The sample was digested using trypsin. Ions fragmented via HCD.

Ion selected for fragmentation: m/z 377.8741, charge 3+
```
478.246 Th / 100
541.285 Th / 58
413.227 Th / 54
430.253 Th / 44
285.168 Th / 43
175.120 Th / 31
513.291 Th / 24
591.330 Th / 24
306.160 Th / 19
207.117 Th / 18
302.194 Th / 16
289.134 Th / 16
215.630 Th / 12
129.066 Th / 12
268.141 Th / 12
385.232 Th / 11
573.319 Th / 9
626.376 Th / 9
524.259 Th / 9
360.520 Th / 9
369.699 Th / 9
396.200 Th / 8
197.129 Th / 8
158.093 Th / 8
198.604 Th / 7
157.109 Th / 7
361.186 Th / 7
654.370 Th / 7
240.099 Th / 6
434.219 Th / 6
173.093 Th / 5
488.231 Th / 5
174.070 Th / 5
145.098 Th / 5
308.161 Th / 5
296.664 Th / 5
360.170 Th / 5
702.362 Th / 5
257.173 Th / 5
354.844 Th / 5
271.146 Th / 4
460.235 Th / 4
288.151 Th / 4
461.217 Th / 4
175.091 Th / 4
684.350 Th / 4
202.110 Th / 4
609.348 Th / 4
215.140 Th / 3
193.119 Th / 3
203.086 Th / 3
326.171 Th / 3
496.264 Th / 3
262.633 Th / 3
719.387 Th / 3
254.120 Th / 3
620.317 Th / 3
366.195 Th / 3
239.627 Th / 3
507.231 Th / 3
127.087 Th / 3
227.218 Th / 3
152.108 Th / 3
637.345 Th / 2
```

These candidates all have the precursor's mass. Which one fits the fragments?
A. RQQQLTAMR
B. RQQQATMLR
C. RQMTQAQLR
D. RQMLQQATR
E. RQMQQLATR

Choice A, RQQQLTAMR.

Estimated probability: 99%
Assignments:
  478.246 y4
  541.285 b4
  413.227 b3
  285.168 b2
  175.120 y1
  513.291 a4
  591.330 y5
  306.160 y2
  207.117 b3^2+
  289.134 y2-NH3
  268.141 b2-NH3
  385.232 a3
  573.319 y5-H2O
  626.376 a5
  524.259 b4-NH3
  369.699 b6-NH3^2+
  396.200 b3-NH3
  197.129 internal LT-H2O
  158.093 y1-NH3
  198.604 b3-NH3^2+
  157.109 y1-H2O
  654.370 b5
  173.093 internal TA
  145.098 internal TA-CO
  360.170 y3-NH3
  702.362 y6-NH3
  257.173 a2
  271.146 b4^2+
  460.235 y4-H2O
  288.151 y2-H2O
  461.217 y4-NH3
  175.091 internal AM-CO
  215.140 internal LT
  203.086 internal AM
  262.633 b4-NH3^2+
  719.387 y6
  239.627 y4^2+
  637.345 b5-NH3